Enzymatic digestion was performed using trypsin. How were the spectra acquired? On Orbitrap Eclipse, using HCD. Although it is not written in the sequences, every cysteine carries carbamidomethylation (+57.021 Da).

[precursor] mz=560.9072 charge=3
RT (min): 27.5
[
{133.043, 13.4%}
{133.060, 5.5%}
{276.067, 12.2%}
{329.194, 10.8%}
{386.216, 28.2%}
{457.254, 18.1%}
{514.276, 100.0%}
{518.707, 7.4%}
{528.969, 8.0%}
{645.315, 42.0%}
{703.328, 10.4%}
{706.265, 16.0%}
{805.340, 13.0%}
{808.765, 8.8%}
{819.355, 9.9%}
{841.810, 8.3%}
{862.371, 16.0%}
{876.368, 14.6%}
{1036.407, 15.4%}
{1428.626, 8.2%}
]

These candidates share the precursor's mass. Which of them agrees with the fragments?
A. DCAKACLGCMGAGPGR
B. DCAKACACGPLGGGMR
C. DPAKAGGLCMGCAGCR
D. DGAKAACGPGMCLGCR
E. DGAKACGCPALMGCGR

A, namely DCAKACLGCMGAGPGR.

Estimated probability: 99%
Interpreted peaks: 133.043 is Imm-C(cam); 276.067 is b2+; 329.194 is y3+; 386.216 is y4+; 457.254 is y5+; 514.276 is y6+; 518.707 is b9++; 645.315 is y7+; 703.328 is y14++; 706.265 is b6+; 805.340 is y8+; 819.355 is b7+; 862.371 is y9+; 876.368 is b8+; 1036.407 is b9+